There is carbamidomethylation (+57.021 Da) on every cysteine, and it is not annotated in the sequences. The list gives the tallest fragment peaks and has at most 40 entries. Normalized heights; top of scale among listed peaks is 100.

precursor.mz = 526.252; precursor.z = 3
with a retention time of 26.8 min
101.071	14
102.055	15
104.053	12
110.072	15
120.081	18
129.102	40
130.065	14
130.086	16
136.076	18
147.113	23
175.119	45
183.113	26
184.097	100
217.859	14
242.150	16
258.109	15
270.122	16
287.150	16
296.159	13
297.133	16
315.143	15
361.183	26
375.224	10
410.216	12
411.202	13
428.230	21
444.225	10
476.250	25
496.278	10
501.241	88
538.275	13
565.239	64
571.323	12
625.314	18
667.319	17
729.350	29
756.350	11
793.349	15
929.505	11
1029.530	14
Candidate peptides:
* QWLQEVK(succ)GM(ox)ADR	very strong
Mods: succinylation on K7 and oxidation on M9
Molecular formula: C67H105N19O23S
Explained intensity: 48%
Backbone bonds with an ion: 6 of 11
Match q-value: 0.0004
From protein: Aspartate aminotransferase, mitochondrial (Got2, P05202)
Order not shown by the fragments: Q1-W2, Q4-V6, G8-M9, A10-D11
Fragment annotation:
101.071	14 <a1>
102.055	15 <immonium E>
104.053	12 <immonium M>
110.072	15 <?>
120.081	18 <?>
129.102	40 <?>
130.065	14 <?>
130.086	16 <?>
136.076	18 <?>
147.113	23 <?>
175.119	45 <y1>
183.113	26 <?>
184.097	100 <?>
217.859	14 <?>
242.150	16 <?>
258.109	15 <?>
270.122	16 <?>
287.150	16 <a2>
296.159	13 <?>
297.133	16 <b2-H2O>
315.143	15 <b2>
361.183	26 <y3>
375.224	10 <?>
410.216	12 <b3-H2O>
411.202	13 <b3-NH3>
428.230	21 <b3>
444.225	10 <?>
476.250	25 <?>
496.278	10 <?>
501.241	88 <y5-CH4SO>
538.275	13 <b4-H2O>
565.239	64 <y5>
571.323	12 <?>
625.314	18 <?>
667.319	17 <b5-H2O>
729.350	29 <y6-CH4SO>
756.350	11 <?>
793.349	15 <y6>
929.505	11 <?>
1029.530	14 <?>

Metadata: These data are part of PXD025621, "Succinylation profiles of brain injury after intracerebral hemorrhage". Sample source (organism): Mus musculus. Experimental condition: strain: C57BL/6; material: brain tissue; treatment: sham (saline injection); time: 3 days after surgery; extract: succinyllysine-enriched peptides. Protein digestion was performed with trypsin. For these measurements the instrument was Q Exactive HF and fragmentation was done by HCD.